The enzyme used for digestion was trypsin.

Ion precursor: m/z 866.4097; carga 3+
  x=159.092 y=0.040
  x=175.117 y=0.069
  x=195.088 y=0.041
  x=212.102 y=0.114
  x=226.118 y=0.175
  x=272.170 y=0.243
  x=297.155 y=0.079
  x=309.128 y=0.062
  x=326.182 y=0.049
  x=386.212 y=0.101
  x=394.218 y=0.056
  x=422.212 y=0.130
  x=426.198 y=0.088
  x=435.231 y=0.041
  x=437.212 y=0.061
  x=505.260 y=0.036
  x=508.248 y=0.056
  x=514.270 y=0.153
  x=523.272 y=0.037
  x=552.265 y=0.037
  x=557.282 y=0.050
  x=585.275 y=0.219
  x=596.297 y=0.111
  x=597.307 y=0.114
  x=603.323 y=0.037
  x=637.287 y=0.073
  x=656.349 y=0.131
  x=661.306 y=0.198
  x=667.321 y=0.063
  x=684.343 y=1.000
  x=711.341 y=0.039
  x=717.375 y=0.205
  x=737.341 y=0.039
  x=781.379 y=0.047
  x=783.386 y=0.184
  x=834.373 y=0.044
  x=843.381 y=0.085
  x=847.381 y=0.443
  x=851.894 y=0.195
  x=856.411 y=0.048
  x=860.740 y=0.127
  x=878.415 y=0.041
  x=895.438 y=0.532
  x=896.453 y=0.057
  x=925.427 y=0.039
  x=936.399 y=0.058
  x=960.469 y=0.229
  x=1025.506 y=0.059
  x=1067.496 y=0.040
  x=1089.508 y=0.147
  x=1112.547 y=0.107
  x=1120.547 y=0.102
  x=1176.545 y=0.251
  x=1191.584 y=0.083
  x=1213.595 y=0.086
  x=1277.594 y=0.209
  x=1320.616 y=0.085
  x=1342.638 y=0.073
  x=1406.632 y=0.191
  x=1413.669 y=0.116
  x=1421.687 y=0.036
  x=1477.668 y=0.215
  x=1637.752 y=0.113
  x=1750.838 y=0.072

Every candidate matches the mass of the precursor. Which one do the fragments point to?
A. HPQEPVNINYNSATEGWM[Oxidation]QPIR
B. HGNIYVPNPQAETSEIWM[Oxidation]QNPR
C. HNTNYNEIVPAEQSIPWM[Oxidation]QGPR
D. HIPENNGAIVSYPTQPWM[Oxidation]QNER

B, namely HGNIYVPNPQAETSEIWM[Oxidation]QNPR.

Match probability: 99%
Fragment matches: {"Imm-W": 159.09, "y1": 175.12, "b2": 195.09, "internal PN": 212.10, "internal PQ": 226.12, "y2": 272.17, "internal PQA": 297.16, "b3": 309.13, "y3": 386.21, "a4": 394.22, "b4": 422.21, "internal PQAE": 426.20, "internal PNPQ": 437.21, "internal PNPQA": 508.25, "y4": 514.27, "b10-NH3^2": 552.27, "a5": 557.28, "b5": 585.28, "b11^2": 596.30, "y5-CH4SO": 597.31, "internal PNPQAE": 637.29, "a6": 656.35, "y5": 661.31, "b6-NH3": 667.32, "b6": 684.34, "b13^2": 711.34, "y6-CH4SO": 783.39, "y14-NH3^2": 843.38, "y6": 847.38, "y14^2": 851.89, "precursor-NH3^3": 860.74, "b8-NH3": 878.42, "b8": 895.44, "y7": 960.47, "y8-CH4SO": 1025.51, "y8": 1089.51, "y9-CH4SO": 1112.55, "b10": 1120.55, "y9": 1176.55, "b11": 1191.58, "y10-CH4SO": 1213.60, "y10": 1277.59, "b12": 1320.62, "y11-CH4SO": 1342.64, "y11": 1406.63, "y12-CH4SO": 1413.67, "b13": 1421.69, "y12": 1477.67, "b15": 1637.75, "b16": 1750.84}